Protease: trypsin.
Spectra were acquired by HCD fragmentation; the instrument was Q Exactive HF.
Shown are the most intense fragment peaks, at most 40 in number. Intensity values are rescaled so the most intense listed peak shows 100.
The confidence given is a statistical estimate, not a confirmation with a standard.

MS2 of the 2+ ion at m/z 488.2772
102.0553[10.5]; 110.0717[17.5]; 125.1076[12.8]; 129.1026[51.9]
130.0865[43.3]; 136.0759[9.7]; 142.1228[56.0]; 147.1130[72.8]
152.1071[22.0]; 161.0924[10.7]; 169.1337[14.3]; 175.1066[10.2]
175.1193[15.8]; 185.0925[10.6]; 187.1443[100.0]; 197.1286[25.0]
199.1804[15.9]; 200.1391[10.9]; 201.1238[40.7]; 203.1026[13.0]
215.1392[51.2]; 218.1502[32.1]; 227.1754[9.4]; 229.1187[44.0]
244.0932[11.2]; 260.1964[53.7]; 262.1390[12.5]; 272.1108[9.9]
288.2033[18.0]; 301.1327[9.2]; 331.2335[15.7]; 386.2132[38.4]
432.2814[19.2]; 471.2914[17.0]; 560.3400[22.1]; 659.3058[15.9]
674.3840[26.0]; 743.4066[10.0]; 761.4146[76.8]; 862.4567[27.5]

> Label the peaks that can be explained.
147.11: y1 +K, 218.15: y2 +A, 331.23: y3 +I, 432.28: y4 +T, 560.34: y6 +GA, 674.38: y7 +N, 761.41: y8 +S, 862.46: y9 +T, 215.14: b2 +LT, 129.10: y1-H2O, 130.09: y1-NH3, 200.14: y2-H2O, 201.12: y2-NH3, 743.41: y8-H2O, 197.13: b2-H2O, 187.14: a2

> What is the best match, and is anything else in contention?
LTSNGATIAK
Match probability: 99%
Alternative assignments: none

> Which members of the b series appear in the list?
b2.

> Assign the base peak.
The ion a2 accounts for m/z 187.1443: the first 2 residues (LT), charge 1+, minus CO.